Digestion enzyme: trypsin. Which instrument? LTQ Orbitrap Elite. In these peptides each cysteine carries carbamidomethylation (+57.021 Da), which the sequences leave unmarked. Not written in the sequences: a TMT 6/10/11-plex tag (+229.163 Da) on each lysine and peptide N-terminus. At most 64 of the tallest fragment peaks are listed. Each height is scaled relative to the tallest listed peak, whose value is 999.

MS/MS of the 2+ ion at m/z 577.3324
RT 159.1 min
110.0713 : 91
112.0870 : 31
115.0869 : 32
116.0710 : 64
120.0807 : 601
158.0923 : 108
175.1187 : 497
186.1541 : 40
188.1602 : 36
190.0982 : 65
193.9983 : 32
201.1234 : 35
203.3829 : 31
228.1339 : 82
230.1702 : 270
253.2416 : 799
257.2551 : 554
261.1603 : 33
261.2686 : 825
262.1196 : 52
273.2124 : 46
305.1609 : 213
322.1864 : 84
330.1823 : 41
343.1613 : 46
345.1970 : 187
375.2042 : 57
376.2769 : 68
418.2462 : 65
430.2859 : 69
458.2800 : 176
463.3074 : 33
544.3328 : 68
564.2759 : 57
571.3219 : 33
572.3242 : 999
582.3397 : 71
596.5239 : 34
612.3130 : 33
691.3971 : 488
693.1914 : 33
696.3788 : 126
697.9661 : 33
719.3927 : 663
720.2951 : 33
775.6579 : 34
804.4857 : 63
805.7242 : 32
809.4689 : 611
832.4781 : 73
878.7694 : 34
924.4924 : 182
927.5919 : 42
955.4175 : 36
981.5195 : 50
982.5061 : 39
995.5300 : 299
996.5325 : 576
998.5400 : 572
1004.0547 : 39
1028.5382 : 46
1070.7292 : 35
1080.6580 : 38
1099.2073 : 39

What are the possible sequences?
  DLNFIFR | high

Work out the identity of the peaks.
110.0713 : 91 n/a
112.0870 : 31 imm. R-NH3
115.0869 : 32 n/a
116.0710 : 64 n/a
120.0807 : 601 imm. F
158.0923 : 108 y1-NH3
175.1187 : 497 y1
186.1541 : 40 n/a
188.1602 : 36 n/a
190.0982 : 65 n/a
193.9983 : 32 n/a
201.1234 : 35 n/a
203.3829 : 31 n/a
228.1339 : 82 internal LN
230.1702 : 270 cleaved tag
253.2416 : 799 n/a
257.2551 : 554 n/a
261.1603 : 33 internal FI
261.2686 : 825 n/a
262.1196 : 52 internal NF
273.2124 : 46 n/a
305.1609 : 213 y2-NH3
322.1864 : 84 y2
330.1823 : 41 n/a
343.1613 : 46 n/a
345.1970 : 187 b1
375.2042 : 57 internal LNF
376.2769 : 68 n/a
418.2462 : 65 y3-NH3
430.2859 : 69 a2
458.2800 : 176 b2
463.3074 : 33 n/a
544.3328 : 68 a3
564.2759 : 57 n/a
571.3219 : 33 n/a
572.3242 : 999 b3
582.3397 : 71 y4
596.5239 : 34 n/a
612.3130 : 33 n/a
691.3971 : 488 a4
693.1914 : 33 n/a
696.3788 : 126 y5
697.9661 : 33 n/a
719.3927 : 663 b4
720.2951 : 33 n/a
775.6579 : 34 n/a
804.4857 : 63 a5
805.7242 : 32 n/a
809.4689 : 611 y6
832.4781 : 73 b5
878.7694 : 34 n/a
924.4924 : 182 n/a
927.5919 : 42 n/a
955.4175 : 36 n/a
981.5195 : 50 n/a
982.5061 : 39 n/a
995.5300 : 299 n/a
996.5325 : 576 n/a
998.5400 : 572 n/a
1004.0547 : 39 n/a
1028.5382 : 46 n/a
1070.7292 : 35 n/a
1080.6580 : 38 n/a
1099.2073 : 39 n/a

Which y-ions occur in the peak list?
y1, y2, y4, y5 and y6.

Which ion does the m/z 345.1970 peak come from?
The peak at m/z 345.1970 comes from b1, that is, the first residue (D), charge 1+.

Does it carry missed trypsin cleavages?
Missed cleavages: none.